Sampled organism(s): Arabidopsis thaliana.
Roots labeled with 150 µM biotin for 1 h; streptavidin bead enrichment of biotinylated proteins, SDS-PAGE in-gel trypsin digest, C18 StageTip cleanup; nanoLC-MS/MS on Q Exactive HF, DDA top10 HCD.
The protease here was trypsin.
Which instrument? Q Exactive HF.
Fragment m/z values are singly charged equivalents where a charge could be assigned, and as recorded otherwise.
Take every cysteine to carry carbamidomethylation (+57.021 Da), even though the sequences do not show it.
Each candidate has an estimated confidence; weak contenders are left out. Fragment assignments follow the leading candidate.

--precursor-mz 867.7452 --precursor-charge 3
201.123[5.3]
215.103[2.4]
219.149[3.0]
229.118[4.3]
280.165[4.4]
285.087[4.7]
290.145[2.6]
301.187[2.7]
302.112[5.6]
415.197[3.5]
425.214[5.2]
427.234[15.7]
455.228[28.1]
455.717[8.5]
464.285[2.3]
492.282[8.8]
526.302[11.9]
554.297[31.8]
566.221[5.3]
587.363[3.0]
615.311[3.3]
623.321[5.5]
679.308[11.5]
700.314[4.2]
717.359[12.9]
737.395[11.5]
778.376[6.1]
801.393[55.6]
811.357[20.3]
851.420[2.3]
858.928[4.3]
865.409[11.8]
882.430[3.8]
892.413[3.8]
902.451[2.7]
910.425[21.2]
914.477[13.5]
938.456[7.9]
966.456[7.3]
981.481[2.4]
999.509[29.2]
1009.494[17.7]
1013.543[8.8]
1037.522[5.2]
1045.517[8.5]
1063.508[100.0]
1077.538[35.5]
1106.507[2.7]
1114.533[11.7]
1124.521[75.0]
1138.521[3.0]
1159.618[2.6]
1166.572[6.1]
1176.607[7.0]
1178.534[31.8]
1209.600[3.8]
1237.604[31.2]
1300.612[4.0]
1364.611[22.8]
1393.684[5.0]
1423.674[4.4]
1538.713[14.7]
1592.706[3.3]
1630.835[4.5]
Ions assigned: 290.145: y2, 566.221: y4, 679.308: y5, 778.376: y6, 865.409: y7, 966.456: y8, 1063.508: y9, 1178.534: y10, 1364.611: y11, 201.123: b2, 425.214: b4, 811.357: b8, 910.425: b9, 455.717: b9^2, 1009.494: b10, 1124.521: b11, 1237.604: b12, 1423.674: b13, 1538.713: b14, 615.311: y5-64, 902.451: y8-64, 999.509: y9-64, 1114.533: y10-64, 1300.612: y11-64, 892.413: b9-18, 1106.507: b11-18, 882.430: a9, 215.103: internal DV, 229.118: internal DI, 302.112: internal WD, 415.197: internal DIW
Best hit: VTHSPSSDVVDIWDPTSVIM[+15.9949]EDR
P(correct): 99%
Modifications: oxidation on M20
Chemical formula: C111H173N29O41S
Theoretical neutral mass: 2600.2064 Da
Mass error: +2.8 ppm
Matched intensity: 59%
Cleavages seen: 15 of 22
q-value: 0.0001
Measured neutral mass: 2600.214 Da